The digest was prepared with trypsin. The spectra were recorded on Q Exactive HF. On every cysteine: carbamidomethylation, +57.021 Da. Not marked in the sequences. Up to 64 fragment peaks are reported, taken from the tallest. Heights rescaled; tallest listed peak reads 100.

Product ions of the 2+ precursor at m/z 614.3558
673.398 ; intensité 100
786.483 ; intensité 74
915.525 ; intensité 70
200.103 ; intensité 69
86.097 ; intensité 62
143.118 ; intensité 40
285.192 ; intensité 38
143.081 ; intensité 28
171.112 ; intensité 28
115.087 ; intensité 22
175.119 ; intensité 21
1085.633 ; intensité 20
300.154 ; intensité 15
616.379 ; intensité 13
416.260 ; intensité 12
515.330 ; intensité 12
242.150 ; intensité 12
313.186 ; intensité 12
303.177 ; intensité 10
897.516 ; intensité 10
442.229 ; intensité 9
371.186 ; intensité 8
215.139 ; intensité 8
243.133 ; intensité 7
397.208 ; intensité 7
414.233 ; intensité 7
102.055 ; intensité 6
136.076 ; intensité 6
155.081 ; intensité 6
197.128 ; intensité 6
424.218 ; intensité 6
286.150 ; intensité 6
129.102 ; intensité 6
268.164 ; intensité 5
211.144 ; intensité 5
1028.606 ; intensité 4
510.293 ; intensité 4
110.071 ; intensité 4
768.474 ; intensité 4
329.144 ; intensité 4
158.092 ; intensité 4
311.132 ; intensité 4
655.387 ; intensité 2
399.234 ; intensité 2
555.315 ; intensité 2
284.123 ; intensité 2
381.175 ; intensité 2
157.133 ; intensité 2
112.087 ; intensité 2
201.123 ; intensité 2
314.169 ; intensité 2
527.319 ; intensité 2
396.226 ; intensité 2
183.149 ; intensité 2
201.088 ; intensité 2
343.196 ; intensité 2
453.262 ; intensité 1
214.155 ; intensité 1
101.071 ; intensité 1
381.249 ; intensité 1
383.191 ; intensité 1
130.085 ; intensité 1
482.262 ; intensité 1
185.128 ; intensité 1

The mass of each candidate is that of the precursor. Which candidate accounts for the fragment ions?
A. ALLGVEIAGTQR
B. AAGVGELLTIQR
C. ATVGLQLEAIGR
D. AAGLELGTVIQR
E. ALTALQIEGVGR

Answer: D

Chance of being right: 0.99
Matched peaks: 86.097 is imm L/I | 101.071 is imm Q | 102.055 is imm E | 112.087 is imm R-NH3 | 115.087 is a2 | 143.081 is b2 | 143.118 is internal GL-CO | 158.092 is y1-NH3 | 171.112 is internal GL | 175.119 is y1 | 200.103 is b3 | 201.123 is internal TV | 214.155 is internal IQ-CO | 215.139 is internal LE-CO | 242.150 is internal IQ | 243.133 is internal LE | 285.192 is a4 | 286.150 is y2-NH3 | 300.154 is internal GLE | 303.177 is y2 | 313.186 is b4 | 399.234 is y3-NH3 | 414.233 is a5 | 416.260 is y3 | 424.218 is b5-H2O | 442.229 is b5 | 515.330 is y4 | 527.319 is a6 | 555.315 is b6 | 616.379 is y5 | 655.387 is y6-H2O | 673.398 is y6 | 768.474 is y7-H2O | 786.483 is y7 | 897.516 is y8-H2O | 915.525 is y8 | 1028.606 is y9 | 1085.633 is y10